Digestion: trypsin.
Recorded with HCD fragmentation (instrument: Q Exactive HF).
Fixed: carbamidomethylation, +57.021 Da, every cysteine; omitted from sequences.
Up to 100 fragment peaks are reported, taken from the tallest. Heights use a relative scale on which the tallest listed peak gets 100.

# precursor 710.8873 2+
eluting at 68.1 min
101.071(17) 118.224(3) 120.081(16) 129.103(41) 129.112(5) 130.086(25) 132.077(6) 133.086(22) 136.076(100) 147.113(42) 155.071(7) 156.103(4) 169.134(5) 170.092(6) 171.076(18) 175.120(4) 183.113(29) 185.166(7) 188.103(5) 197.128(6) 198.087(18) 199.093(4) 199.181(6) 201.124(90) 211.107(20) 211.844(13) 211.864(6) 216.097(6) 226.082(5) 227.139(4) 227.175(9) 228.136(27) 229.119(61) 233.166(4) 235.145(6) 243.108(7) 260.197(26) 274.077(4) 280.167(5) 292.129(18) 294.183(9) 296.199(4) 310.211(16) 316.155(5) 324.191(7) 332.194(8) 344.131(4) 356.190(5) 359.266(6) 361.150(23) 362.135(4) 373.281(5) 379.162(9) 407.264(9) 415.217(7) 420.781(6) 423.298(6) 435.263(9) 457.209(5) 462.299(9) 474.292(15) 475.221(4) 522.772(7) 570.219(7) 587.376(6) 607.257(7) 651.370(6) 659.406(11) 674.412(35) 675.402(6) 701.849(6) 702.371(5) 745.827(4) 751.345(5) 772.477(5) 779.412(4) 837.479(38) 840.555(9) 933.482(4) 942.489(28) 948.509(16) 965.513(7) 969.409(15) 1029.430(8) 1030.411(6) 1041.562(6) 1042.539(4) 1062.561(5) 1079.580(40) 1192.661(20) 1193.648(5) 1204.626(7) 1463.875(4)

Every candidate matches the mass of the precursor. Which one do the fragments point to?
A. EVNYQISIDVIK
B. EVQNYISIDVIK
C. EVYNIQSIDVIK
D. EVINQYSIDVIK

Answer: D (EVINQYSIDVIK). Matching the b and y ions to the spectrum gives 8 for A, 8 for B, 8 for C and 10 for D.

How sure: 99%
Identified fragments: immonium Q at 101.07, y1-H2O at 129.10, y1-NH3 at 130.09, immonium Y at 136.08, y1 at 147.11, a2 at 201.12, b2-H2O at 211.11, internal IN at 228.14, b2 at 229.12, internal NQ at 243.11, y2 at 260.20, internal QY at 292.13, b3-H2O at 324.19, y3 at 359.27, internal SIDV at 415.22, y4 at 474.29, y5 at 587.38, y6 at 674.41, precursor-NH3++ at 702.37, y7 at 837.48, y8-NH3 at 948.51, y9-NH3 at 1062.56, y9 at 1079.58, y10 at 1192.66
Likely interfering peptide: QSYVYQYDLLK, 2+, precursor 710.36. Ions: b2 at 216.10, y3 at 373.28, b3 at 379.16, y5 at 651.37, y8 at 1041.56, y9 at 1204.63